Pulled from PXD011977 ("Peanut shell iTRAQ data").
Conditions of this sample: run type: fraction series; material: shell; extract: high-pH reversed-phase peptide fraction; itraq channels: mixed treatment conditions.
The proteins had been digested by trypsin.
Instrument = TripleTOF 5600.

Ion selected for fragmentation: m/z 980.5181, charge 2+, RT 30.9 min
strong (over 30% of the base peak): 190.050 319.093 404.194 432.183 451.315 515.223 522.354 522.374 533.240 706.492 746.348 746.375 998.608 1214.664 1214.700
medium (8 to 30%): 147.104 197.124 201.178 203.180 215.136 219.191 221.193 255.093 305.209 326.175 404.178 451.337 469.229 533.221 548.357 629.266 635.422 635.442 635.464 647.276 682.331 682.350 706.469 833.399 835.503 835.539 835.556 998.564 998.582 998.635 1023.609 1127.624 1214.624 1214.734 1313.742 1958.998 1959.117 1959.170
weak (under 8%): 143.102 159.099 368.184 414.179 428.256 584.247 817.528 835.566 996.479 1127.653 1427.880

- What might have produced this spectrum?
  [+42.0106]-M[+15.9949]EITNVSEYEAIAK[+304.2054]
Assignment confidence: 0.99

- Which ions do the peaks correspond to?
  b1 = 190.050, b2 = 319.093, b3-CH4SO = 368.184, a3 = 404.178, b3 = 432.183, y1 = 451.315, b4-CH4SO = 469.229, b4-H2O = 515.223, y2 = 522.354, b4 = 533.221, b5-H2O = 629.266, y3 = 635.442, b5 = 647.276, y4 = 706.469, b6 = 746.348, y5 = 835.503, y6 = 998.582, y7 = 1127.624, y8 = 1214.664, y9 = 1313.742